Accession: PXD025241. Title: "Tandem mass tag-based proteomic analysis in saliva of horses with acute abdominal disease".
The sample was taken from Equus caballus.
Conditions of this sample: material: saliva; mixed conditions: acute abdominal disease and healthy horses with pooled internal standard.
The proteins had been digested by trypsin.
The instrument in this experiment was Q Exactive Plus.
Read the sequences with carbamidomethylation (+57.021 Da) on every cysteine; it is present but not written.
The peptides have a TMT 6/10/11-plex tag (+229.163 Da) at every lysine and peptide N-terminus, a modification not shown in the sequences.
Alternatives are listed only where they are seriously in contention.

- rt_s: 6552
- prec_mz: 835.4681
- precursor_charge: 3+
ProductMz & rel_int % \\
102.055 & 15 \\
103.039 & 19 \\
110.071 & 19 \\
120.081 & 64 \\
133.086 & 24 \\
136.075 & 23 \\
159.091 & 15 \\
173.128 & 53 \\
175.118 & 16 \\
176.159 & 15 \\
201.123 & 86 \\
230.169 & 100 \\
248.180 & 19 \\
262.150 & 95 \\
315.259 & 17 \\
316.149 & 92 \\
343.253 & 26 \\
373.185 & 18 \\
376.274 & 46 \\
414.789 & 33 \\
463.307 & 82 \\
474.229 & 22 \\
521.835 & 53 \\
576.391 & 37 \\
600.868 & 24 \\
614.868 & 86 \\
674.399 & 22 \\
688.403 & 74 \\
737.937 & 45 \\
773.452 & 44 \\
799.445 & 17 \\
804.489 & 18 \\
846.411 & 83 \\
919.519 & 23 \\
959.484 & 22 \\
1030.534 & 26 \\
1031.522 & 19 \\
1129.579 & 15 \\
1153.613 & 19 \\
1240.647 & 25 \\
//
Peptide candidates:
1) KLQVDGEFVALPFQPDSR (confidence 98%)
Formula: C109[13C]8H184N26[15N]2O32
Monoisotopic mass: 2503.3841 Da
Share of listed intensity explained: 51%
Bonds covered: 10 of 17
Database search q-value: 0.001
Protein match: Fc gamma binding protein (FCGBP, A0A3Q2I7S8)
Position in protein: 1849-1866
Protein's organism: Equus caballus
Precursor neutral mass: 2503.382 Da
Annotated peaks:
175.118 → y1
262.150 → y2
474.229 → y4
846.411 → y7
959.484 → y8
1030.534 → y9
414.789 → b3++
521.835 → b5++
614.868 → b7++
688.403 → b8++
737.937 → b9++
773.452 → b10++
373.185 → PFQ internal
102.055 → immonium E
120.081 → immonium F
230.169 → whole tag